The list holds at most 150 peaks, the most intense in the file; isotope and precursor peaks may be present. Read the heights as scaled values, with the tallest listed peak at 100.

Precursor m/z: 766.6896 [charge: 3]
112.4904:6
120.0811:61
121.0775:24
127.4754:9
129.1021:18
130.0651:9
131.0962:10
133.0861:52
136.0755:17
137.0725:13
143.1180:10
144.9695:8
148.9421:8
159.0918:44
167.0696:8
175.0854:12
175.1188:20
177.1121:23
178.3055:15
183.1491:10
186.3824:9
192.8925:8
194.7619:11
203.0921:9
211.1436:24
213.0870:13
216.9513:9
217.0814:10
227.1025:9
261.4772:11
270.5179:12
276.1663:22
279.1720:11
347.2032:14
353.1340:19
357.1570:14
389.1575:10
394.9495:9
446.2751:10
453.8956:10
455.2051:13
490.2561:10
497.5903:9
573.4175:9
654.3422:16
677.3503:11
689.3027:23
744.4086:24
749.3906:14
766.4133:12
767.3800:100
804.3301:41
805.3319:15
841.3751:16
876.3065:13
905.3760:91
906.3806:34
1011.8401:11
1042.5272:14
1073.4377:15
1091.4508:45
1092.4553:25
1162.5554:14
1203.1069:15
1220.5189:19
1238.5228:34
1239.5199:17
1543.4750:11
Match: VAFNDTPTTIFWTDY[+79.9663]VATR, very strong
Modifications: phosphorylation on Y15
Monoisotopic mass: 2297.0406 Da
Precursor error: +2.8 ppm
Cleavages seen: 9 of 18
From protein: Mitogen-activated protein kinase 20 (MPK20, Q9SJG9)
Location: 175-193
Neutral mass: 2297.047 Da
Interpreted peaks: 175.1188 y1 +R, 276.1663 y2 +T, 347.2032 y3 +A, 446.2751 y4 +V, 689.3027 y5 +Y[+79.9663], 804.3301 y6 +D, 905.3760 y7 +T, 1091.4508 y8 +W, 1238.5228 y9 +F, 1073.4377 y8-H2O, 1220.5189 y9-H2O, 1042.5272 b10-H2O, 143.1180 a2, 217.0814 DT internal, 120.0811 imm. F, 136.0755 imm. Y, 159.0918 imm. W, 805.3319 y6 isotope, 906.3806 y7 isotope, 1092.4553 y8 isotope, 1239.5199 y9 isotope

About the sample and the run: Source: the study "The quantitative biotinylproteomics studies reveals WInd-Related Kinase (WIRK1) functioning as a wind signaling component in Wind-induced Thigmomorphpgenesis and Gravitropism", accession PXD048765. Biological source: Arabidopsis thaliana. Recorded for this sample: material: aerial parts; treatment: wind 4 m/s for 5 min; genotype: MKK1-TurboID transgenic. Spectra from Orbitrap Fusion Lumos.